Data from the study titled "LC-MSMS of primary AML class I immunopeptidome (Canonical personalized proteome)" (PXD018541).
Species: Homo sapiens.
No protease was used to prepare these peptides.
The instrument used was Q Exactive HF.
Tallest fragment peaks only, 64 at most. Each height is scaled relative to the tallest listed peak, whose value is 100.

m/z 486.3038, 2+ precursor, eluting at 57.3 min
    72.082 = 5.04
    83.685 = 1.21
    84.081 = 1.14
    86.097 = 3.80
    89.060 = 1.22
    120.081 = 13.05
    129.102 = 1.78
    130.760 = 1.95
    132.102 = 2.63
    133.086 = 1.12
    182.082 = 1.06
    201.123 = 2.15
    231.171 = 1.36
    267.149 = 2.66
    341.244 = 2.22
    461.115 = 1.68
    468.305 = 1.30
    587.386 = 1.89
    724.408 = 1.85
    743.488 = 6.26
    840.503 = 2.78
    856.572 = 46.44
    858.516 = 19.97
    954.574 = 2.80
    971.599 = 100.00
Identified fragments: 132.102 (y1 +L) | 231.171 (y2 +V) | 587.386 (y5 +TRV) | 743.488 (y6 +R) | 856.572 (y7 +L) | 840.503 (b7) | 724.408 (b6-NH3) | 201.123 (a2) | 971.599 (precursor) | 72.082 (V immonium) | 86.097 (L/I immonium)
Best match: DLRTRVVL
Estimated confidence: secure
Other candidates: nothing close
PTMs: none
Molecular formula: C42H78N14O12
Precursor mass error: +0.7 ppm
Backbone bonds with an ion: 5 of 7
Source protein: Beta-glucuronidase (GUSB, P08236)
Protein's organism: Homo sapiens
Measured neutral mass: 970.593 Da